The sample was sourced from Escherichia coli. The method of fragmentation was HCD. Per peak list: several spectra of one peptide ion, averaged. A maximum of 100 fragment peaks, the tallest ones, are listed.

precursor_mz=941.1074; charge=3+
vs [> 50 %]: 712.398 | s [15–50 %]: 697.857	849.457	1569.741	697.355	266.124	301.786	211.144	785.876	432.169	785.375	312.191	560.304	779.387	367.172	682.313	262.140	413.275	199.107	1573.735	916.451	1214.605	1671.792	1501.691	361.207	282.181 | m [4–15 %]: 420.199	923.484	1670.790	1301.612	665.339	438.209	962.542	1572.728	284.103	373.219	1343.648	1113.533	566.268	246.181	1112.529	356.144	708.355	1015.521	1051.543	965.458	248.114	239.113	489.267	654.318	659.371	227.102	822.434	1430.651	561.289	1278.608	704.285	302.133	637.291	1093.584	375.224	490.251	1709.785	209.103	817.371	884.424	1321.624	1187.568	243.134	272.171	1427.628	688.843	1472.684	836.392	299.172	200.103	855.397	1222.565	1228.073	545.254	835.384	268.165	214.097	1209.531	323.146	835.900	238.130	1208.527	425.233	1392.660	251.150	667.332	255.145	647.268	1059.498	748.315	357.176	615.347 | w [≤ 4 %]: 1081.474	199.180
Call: AGHTAQVNWFHAAENGDVHAFADEVK [near certain]
PTMs: none
Elemental formula: C125H177N37O39
Monoisotopic mass: 2820.3004 Da
Matched intensity: 26%
Organism: Escherichia coli
Order taken from the database: A1-H3, N8-W9, G16-D17, H19-A20, V25-K26
Assignments: 238.130: a3; 246.181: y2; 248.114: b3-H2O; 266.124: b3; 299.172: int. AQV; 367.172: b4; 375.224: y3; 420.199: b5-H2O; 438.209: b5; 490.251: y4; 561.289: y5; 566.268: b6; 665.339: b7; 708.355: y6; 855.397: y16++; 916.451: y8; 965.458: b9; 1015.521: y9; 1112.529: b10; 1113.533: b10 isotope; 1187.568: y11; 1228.073: y22++; 1278.608: y23++; 1301.612: y12; 1430.651: y13; 1501.691: y14; 1572.728: y15; 1573.735: y15 isotope; 1709.785: y16